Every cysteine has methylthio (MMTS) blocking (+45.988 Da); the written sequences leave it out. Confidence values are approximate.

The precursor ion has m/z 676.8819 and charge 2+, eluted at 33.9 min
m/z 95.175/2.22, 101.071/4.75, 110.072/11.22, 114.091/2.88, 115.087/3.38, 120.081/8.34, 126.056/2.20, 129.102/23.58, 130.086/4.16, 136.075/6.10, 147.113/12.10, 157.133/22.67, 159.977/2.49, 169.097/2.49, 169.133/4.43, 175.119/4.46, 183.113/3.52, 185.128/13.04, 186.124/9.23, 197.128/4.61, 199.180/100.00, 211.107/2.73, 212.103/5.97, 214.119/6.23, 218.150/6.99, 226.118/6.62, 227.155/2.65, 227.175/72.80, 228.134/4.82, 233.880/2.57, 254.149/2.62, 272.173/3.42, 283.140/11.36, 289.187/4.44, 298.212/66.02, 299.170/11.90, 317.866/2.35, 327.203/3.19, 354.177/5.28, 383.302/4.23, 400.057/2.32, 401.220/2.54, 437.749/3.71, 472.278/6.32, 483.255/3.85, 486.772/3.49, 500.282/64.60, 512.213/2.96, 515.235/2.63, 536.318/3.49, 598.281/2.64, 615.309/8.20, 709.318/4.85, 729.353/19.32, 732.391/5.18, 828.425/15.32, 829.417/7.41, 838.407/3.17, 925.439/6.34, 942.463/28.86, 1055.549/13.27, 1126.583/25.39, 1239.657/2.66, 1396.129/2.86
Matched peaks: 147.113: y1, 218.150: y2, 289.187: y3, 500.282: y5, 615.309: y6, 729.353: y7, 828.425: y8, 942.463: y9, 1055.549: y10, 1126.583: y11, 1239.657: y12, 227.175: b2, 298.212: b3, 129.102: y1-H2O, 130.086: y1-NH3, 483.255: y5-NH3, 598.281: y6-NH3, 925.439: y9-NH3, 199.180: a2, 157.133: int IA-CO, 185.128: int IA, 186.124: int NV-CO, 212.103: int PN, 214.119: int NV, 228.134: int IN, 283.140: int PNA, 299.170: int AIN, 327.203: int INV, 354.177: int PNAA
Best hit: IIAINVNDPNAAK (prob. 0.99)
Chemical formula: C59H101N17O19
Theoretical neutral mass: 1351.7460 Da
Share of listed intensity explained: 80%
Cleavages seen: 11 of 12
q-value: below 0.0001
Protein match: Inorganic pyrophosphatase (LOC103505878, A0A1S3CV85)
Organism: Diaphorina citri
Neutral mass: 1351.749 Da

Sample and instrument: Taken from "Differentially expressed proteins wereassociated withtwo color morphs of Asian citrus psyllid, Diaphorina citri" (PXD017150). The origin of the sample is Diaphorina citri. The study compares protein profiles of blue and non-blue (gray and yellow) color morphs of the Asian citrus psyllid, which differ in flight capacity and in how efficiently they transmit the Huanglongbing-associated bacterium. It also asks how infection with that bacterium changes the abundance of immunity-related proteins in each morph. Digestion protease: trypsin. Instrument | Q Exactive.